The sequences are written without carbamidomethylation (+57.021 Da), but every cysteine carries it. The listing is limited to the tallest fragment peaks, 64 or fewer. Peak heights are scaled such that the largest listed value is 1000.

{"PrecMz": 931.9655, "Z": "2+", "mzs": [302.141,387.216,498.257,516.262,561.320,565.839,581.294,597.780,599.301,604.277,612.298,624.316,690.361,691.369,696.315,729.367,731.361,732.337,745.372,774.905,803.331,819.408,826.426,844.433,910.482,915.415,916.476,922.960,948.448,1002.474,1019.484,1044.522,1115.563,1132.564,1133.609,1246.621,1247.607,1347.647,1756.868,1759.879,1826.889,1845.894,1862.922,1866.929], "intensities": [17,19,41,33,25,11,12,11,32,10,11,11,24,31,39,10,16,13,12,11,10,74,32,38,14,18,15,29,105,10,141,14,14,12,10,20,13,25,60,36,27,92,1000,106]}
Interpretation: VSDLTTNLAEEEEK(+86.04)AK 0.90
Calculated mass: 1861.9157 Da
Precursor mass error: +0.4 ppm
Share of listed intensity explained: 74%
Backbone bonds with an ion: 9 of 15
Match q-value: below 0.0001
Protein match: Myosin-11 (Myh11, O08638)
Location: 1008-1023
Taxon: Mus musculus
Observed mass: 1861.916 Da
Stretches of unproven order: V1-D3, L4-T5, E13-K16
Interpreted peaks:
y4: 561.320
y5: 690.361
y6: 819.408
y7: 948.448
y8: 1019.484
y9: 1132.564
y10: 1246.621
y11: 1347.647
b3: 302.141
b5: 516.262
b7: 731.361
b8: 844.433
b10: 1044.522
y8-NH3: 1002.474
y9-NH3: 1115.563
b5-H2O: 498.257
b6-H2O: 599.301
b8-H2O: 826.426
precursor-H2O++: 922.960
precursor: 1862.922

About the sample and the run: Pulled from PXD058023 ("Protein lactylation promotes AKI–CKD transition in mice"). Material from Mus musculus was analysed. Conditions of this sample: material: kidney. The digesting enzyme was trypsin. Mass spectrometer used: timsTOF Pro. Multiply charged fragments may be listed at their singly charged m/z, since the data were charge-deconvoluted.